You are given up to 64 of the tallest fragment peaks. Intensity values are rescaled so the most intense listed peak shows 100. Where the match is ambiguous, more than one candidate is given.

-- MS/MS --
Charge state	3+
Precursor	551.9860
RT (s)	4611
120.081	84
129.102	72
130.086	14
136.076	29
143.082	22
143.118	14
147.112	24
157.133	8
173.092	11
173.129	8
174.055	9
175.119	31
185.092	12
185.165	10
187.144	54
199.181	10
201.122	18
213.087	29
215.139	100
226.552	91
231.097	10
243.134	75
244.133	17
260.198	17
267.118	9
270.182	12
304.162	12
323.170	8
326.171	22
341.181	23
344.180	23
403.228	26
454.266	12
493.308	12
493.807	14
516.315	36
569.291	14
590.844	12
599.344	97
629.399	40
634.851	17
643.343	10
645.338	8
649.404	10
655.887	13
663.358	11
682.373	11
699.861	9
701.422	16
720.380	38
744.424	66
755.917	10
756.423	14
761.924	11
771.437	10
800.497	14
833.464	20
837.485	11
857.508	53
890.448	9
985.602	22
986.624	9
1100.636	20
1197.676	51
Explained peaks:
- y1, 175.119
- y2, 304.162
- y3, 403.228
- y4, 516.315
- y5, 629.399
- y6, 744.424
- y7, 857.508
- y8, 985.602
- y8²⁺, 493.308
- y9, 1100.636
- y10, 1197.676
- y10²⁺, 599.344
- y11²⁺, 655.887
- b2, 243.134
- b3, 344.180
- y13-H2O²⁺, 761.924
- b3-H2O, 326.171
- a2, 215.139
- internal-PD-CO, 185.092
- internal-PD, 213.087
- internal-ET, 231.097
- internal-PDK, 341.181
- internal-LPDK, 454.266
- internal-PDKLD, 569.291
- internal-PDKLDI, 682.373
- y8²⁺ iso1, 493.807
Rank 1: IETLPDKLDILVER, 99%
Elemental formula: C74H128N18O24; Explained intensity: 52%; Bond coverage: 12 of 13; Organism: Fervidobacterium pennivorans; Precursor neutral mass: 1652.936 Da; Residues the ladder does not order: I1-E2

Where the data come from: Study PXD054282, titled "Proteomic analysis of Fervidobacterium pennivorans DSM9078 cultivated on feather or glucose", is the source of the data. The biological source of the sample is Fervidobacterium pennivorans DSM 9078. The digestion used trypsin. The instrument was Orbitrap Exploris 480.